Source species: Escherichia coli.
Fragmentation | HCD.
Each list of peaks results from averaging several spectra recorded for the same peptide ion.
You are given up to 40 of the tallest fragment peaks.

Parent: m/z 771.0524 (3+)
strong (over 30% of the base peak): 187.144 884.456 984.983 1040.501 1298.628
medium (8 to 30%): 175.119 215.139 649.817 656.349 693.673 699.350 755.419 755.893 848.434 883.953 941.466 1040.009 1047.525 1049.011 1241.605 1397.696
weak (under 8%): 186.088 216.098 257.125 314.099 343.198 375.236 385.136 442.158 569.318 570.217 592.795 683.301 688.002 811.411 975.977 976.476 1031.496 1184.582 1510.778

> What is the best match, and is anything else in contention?
  TLQSDAGQLVGGHYEVSGHSIR (prob. 0.99)

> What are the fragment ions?
175.119 y1 | 186.088 internal-GQ | 187.144 a2 | 215.139 b2 | 216.098 internal-QS | 257.125 internal-AGQ | 343.198 b3 | 375.236 y3 | 569.318 y5 | 592.795 y10 2+ | 649.817 y12 2+ | 656.349 y6 | 699.350 y13 2+ | 755.419 y7 | 755.893 y14 2+ | 811.411 y15-NH3 2+ | 848.434 y16 2+ | 883.953 y17 2+ | 884.456 y8 | 941.466 y18 2+ | 975.977 y19-H2O 2+ | 976.476 y19-NH3 2+ | 984.983 y19 2+ | 1040.009 y20-H2O 2+ | 1040.501 y20-NH3 2+ | 1047.525 y9 | 1049.011 y20 2+ | 1184.582 y10 | 1241.605 y11 | 1298.628 y12 | 1397.696 y13 | 1510.778 y14

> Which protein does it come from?
Putative Lon protease homolog (ycbZ, P75867), residues 79 to 100.

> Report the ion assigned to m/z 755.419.
For m/z 755.419, the assignment is y7: the last 7 residues (VSGHSIR), charge 1+.

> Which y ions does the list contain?
y1, y3, y5, y6, y7, y8, y9, y10, y11, y12, y13, y14, y16, y17, y18, y19 and y20.

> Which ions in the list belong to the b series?
b2 and b3.